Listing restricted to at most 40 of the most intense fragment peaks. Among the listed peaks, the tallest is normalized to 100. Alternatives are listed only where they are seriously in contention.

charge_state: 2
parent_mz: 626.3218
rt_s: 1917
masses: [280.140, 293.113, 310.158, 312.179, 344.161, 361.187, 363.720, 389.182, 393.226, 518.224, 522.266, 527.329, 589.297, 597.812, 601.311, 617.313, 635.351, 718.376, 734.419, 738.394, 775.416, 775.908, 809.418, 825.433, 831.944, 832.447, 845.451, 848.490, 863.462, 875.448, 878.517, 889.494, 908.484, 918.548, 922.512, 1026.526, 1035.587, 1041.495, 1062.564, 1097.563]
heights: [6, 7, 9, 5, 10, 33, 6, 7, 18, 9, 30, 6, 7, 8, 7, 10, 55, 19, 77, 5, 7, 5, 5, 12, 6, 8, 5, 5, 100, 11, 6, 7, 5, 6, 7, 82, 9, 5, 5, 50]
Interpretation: GPAYEVLEAFR
Probability correct: 99%
Modified residues: none
Formula: C58H86N14O17
Monoisotopic mass: 1250.6295 Da
Cleavages seen: 8 of 10
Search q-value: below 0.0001
Protein match: Kinesin-related protein (Q84F96)
Location: 286-296
Organism: Myxococcus xanthus
Residues whose order the peaks leave open: A9-R11
Peak assignments: internal-YE at 293.113; a4 at 361.187; b4 at 389.182; y3 at 393.226; b5 at 518.224; y4 at 522.266; y10-NH3(2+) at 589.297; y10(2+) at 597.812; precursor-H2O(2+) at 617.313; y5 at 635.351; y6 at 734.419; y7-H2O at 845.451; y7 at 863.462; y8 at 1026.526; y9 at 1097.563

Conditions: Species sampled: Myxococcus xanthus. Sample details: material: cells; treatment: biotin 100 µM and cephalexin 35 µg/ml; time: 4 h; medium: 1% CTT liquid medium; extract: streptavidin enrichment of biotinylated proteins, on-bead tryptic digest. enzyme=trypsin. MS/MS on Orbitrap Exploris 480, fragmentation by HCD.